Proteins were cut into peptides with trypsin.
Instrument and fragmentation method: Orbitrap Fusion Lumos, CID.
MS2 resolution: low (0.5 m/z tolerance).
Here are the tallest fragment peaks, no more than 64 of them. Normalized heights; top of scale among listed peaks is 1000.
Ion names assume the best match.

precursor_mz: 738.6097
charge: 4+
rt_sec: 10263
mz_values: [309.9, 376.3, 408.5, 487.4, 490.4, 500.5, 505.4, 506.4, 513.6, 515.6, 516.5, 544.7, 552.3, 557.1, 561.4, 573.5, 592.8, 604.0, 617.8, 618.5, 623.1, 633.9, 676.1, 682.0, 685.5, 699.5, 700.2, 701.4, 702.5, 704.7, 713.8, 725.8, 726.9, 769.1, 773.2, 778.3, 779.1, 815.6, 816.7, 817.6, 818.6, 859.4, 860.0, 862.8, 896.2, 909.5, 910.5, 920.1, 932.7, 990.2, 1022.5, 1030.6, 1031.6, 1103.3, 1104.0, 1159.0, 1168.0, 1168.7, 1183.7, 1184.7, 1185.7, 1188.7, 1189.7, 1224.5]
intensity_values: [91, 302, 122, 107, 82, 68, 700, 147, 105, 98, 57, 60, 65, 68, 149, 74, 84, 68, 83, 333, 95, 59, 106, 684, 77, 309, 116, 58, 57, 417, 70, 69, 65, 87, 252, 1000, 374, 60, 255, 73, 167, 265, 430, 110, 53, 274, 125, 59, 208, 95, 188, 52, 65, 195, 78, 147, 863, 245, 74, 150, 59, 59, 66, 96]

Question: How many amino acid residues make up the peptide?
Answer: 21 residues.

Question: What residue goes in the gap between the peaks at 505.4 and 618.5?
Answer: gap=113.1; residue=leucine or isoleucine (L/I); residue mass=113.1

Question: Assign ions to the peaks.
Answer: y3^2 309.9; y1 376.3; y2-18 or y6^2 487.4; y2 505.4; y2 M+1 506.4; b9^2 561.4; b10^2 617.8; y3 618.5; y8^2 623.1; y14^3 682.0; b11^2 699.5; y9^2 704.7; y10-18^2 769.1; b12^2 773.2; y10^2 or b6 778.3; b19^3 816.7; b7 909.5; b7 M+1 910.5; b14^2 932.7; b15^2 990.2; y14^2 1022.5; b17^2 1103.3; b18^2 1168.0; b19^2 1224.5

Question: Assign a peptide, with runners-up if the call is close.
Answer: EHPWEVMPDLYFYRDPEEIEK(+229.16)
Conf.: high
Other possibilities: none

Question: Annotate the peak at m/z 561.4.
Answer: The m/z 561.4 peak is b9^2, meaning the first 9 residues (EHPWEVMPD), charge 2+.